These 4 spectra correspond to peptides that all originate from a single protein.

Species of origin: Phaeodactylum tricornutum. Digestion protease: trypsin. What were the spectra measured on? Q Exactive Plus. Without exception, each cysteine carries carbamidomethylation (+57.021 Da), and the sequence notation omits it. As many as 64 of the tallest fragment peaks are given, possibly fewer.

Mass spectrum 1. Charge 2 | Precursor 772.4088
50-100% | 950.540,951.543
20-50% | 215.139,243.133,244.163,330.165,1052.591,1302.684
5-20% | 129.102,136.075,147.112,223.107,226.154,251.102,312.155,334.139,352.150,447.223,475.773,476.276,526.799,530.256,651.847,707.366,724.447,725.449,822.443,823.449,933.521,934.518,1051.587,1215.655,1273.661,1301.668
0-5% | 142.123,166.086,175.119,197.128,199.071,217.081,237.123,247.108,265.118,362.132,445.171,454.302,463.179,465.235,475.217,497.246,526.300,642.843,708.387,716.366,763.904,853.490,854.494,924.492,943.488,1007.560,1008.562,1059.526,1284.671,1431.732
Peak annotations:
- y1, 147.112
- y2, 244.163
- y4, 454.302
- y6, 724.447
- y7, 853.490
- y8, 950.540
- y8++, 475.773
- y9, 1051.587
- y9++, 526.300
- b2, 243.133
- b3, 330.165
- y1-H2O, 129.102
- y2-H2O, 226.154
- y8-NH3, 933.521
- b3-H2O, 312.155
- b4-H2O, 475.217
- a2, 215.139
- int ES-H2O, 199.071
- int ES, 217.081
- int SY-CO, 223.107
- int YT-CO, 237.123
- int YT-H2O, 247.108
- int SY, 251.102
- int YT, 265.118
- int SYT-H2O, 334.139
- int SYT, 352.150
- int PENR, 497.246
- imm. Y, 136.075
Rank 1: LESYTPENRPLPK 99%

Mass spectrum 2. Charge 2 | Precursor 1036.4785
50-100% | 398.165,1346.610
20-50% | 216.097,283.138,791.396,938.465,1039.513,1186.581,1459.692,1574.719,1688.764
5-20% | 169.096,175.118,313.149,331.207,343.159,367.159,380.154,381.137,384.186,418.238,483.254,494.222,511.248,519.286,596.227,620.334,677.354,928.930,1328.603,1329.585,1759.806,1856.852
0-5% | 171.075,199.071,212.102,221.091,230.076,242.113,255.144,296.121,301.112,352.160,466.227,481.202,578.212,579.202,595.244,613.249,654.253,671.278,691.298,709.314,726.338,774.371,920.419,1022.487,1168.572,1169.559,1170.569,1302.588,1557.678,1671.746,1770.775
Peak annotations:
- y1, 175.118
- y3, 331.207
- y4, 418.238
- y5, 519.286
- y6, 620.334
- y7, 677.354
- y8, 791.396
- y9, 938.465
- y10, 1039.513
- y11, 1186.581
- y12, 1346.610
- y13, 1459.692
- y14, 1574.719
- y15, 1688.764
- y16, 1759.806
- y17, 1856.852
- y17++, 928.930
- b2, 216.097
- b3, 313.149
- b4, 384.186
- b6, 613.249
- b7, 726.338
- y8-NH3, 774.371
- y10-NH3, 1022.487
- y11-H2O, 1168.572
- y11-NH3, 1169.559
- y12-H2O, 1328.603
- y12-NH3, 1329.585
- y15-NH3, 1671.746
- y17-NH3++, 920.419
- b2-NH3, 199.071
- b3-NH3, 296.121
- b4-NH3, 367.159
- b5-NH3, 481.202
- b6-H2O, 595.244
- b6-NH3, 596.227
- b7-NH3, 709.314
- int PA, 169.096
- int NP, 212.102
- int ND, 230.076
- int NPA, 283.138
- int AND, 301.112
- int NDI, 343.159
- int PAND, 398.165
- int PANDI, 511.248
- int PANDIC, 671.278
- y11-NH3 isotope, 1170.569
Rank 1: TNPANDICFTFNGTTSGVR 99%

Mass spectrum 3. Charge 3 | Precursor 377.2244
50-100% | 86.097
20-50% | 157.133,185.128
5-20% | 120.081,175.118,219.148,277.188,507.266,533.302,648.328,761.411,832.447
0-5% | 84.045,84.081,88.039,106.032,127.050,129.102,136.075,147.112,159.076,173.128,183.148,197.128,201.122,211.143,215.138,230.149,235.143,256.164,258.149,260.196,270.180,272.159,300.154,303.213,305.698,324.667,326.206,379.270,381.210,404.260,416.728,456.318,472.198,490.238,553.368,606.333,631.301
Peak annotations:
- y1, 175.118
- y2, 303.213
- y3, 404.260
- y4, 533.302
- y5, 648.328
- y5++, 324.667
- y6, 761.411
- y6++, 381.210
- y7, 832.447
- y7++, 416.728
- b2, 185.128
- y4-H2O++, 258.149
- y5-NH3, 631.301
- a2, 157.133
- int TK, 230.149
- int ALA, 256.164
- int AID, 300.154
- imm. E-H2O, 84.045
- imm. K-NH3, 84.081
- imm. L/I, 86.097
- imm. D, 88.039
Rank 1: LALAIDETKR 99%

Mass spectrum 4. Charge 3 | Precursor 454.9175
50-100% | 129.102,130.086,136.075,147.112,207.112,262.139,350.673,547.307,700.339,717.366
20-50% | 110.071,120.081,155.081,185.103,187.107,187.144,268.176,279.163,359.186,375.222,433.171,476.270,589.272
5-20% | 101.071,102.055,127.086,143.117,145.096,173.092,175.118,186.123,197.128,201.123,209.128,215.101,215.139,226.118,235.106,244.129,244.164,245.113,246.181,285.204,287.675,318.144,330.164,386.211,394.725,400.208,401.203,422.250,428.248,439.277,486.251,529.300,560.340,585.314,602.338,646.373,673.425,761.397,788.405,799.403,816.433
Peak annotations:
- y1, 147.112
- y2, 262.139
- y3, 375.222
- y4, 476.270
- y5, 547.307
- y6, 646.373
- y7, 761.397
- b2, 285.204
- b4, 439.277
- b5, 602.338
- b6, 717.366
- b6++, 359.186
- b7, 816.433
- y1-H2O, 129.102
- y1-NH3, 130.086
- y2-H2O, 244.129
- y2-NH3, 245.113
- y5-H2O, 529.300
- b2-NH3, 268.176
- b4-NH3, 422.250
- b5-NH3, 585.314
- b6-NH3, 700.339
- b6-NH3++, 350.673
- b7-NH3, 799.403
- b7-NH3++, 400.208
- b9-NH3++, 486.251
- int PG-CO, 127.086
- int AT-CO, 145.096
- int PG, 155.081
- int AT, 173.092
- int DV-CO, 187.107
- int TL-CO, 187.144
- int TL-H2O, 197.128
- int DV, 215.101
- int TL, 215.139
- int PGY, 318.144
- int TLD, 330.164
- int ATLD, 401.203
- int PGYD, 433.171
- imm. Y, 136.075
Rank 1: KRPGYDVATLDK 99%

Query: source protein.
phosphoserine transaminase (PTTT1_LOCUS269, A0A8J9WZU8).

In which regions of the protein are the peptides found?
KRPGYDVATLDK (13-24), LALAIDETKR (40-49), TNPANDICFTFNGTTSGVR (127-145), LESYTPENRPLPK (209-221).

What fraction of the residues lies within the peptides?
They account for 54 of the protein's 372 residues (15%).